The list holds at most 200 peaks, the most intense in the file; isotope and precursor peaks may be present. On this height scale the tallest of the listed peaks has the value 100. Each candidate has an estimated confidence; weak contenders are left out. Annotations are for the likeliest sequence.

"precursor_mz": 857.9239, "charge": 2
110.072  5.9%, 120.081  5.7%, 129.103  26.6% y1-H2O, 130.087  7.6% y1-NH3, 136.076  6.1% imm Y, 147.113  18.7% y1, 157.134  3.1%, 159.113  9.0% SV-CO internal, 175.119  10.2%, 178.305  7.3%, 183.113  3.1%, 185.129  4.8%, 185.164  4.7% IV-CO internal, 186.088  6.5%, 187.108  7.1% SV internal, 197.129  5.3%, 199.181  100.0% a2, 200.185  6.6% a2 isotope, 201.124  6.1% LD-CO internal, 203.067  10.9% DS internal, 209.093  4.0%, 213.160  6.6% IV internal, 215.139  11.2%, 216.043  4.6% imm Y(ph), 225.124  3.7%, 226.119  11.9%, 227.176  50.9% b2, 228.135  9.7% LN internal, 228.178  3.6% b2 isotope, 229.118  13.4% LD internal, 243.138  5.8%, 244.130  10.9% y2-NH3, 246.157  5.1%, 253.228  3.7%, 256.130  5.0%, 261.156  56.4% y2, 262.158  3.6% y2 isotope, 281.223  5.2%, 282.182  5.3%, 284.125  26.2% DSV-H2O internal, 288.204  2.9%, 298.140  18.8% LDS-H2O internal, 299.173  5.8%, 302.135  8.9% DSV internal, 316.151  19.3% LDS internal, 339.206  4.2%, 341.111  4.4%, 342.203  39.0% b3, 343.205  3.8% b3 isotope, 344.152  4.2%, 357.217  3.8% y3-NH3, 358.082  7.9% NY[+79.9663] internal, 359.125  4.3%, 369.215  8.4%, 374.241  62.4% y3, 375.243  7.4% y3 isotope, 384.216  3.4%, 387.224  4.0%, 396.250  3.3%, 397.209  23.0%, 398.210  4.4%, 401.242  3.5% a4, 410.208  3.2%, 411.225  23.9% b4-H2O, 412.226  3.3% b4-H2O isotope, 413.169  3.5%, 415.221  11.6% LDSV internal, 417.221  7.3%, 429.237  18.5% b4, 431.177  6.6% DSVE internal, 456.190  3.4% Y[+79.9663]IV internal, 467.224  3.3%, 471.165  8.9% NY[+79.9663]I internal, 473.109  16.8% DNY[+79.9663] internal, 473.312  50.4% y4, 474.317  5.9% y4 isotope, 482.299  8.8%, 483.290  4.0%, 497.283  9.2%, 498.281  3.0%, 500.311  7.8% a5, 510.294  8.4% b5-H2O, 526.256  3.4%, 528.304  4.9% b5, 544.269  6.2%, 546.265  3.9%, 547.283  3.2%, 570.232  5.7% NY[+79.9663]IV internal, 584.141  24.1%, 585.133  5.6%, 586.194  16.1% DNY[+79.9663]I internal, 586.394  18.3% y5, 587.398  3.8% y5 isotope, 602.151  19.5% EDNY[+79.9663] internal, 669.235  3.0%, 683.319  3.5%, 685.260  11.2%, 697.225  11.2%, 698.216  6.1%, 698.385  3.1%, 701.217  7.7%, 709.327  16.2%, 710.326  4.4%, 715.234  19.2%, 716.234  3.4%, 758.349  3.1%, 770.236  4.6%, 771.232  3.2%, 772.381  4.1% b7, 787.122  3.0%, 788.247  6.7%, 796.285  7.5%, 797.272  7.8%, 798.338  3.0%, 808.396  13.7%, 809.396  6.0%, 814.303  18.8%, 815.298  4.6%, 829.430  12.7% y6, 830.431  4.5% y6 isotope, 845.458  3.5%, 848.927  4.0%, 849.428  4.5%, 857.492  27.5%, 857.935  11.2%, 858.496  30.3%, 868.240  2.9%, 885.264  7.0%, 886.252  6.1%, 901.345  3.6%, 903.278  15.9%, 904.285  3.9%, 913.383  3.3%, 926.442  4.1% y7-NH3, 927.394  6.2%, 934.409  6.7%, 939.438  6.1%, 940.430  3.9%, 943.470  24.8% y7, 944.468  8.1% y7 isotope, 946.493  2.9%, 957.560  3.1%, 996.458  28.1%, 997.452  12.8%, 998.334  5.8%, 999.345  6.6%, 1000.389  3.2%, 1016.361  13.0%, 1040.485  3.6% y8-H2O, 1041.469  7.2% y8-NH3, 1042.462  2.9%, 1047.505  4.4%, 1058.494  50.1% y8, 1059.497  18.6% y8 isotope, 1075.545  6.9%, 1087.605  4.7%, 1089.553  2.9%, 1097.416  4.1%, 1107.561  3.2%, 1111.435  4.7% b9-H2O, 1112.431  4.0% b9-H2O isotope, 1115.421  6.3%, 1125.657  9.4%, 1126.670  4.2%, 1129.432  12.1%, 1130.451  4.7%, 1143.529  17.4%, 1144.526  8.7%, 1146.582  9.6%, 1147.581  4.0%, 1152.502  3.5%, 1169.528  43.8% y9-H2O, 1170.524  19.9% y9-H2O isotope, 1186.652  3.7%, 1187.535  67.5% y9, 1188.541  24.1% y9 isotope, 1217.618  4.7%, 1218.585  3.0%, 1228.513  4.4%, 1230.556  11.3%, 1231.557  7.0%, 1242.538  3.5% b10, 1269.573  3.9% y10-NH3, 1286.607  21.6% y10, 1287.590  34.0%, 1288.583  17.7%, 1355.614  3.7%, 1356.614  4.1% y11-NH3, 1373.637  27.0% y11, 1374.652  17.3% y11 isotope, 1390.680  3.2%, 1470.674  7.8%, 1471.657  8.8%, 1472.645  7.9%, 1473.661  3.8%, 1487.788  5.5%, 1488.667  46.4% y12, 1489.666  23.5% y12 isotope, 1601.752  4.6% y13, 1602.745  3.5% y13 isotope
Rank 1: ILDSVEDNY[+79.9663]IVLNK
Confidence: near certain
Chemical formula: C73H120N17O28P
Calculated monoisotopic mass: 1713.8226 Da
Mass error: +6.2 ppm
Share of listed intensity explained: 58%
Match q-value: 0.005
Taxon: Homo sapiens
Order not fixed by the main ion series: none

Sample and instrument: The sample derives from Homo sapiens. Sample details: strain: HepG2; material: cells; genotype: ectopic expression of FLAG-tagged insulin receptor; extract: anti-FLAG immunoprecipitation of insulin receptor, on-bead trypsin digest. Proteins were cut into peptides with trypsin. The mass spectrometer used was Orbitrap Fusion Lumos, with HCD as the fragmentation method.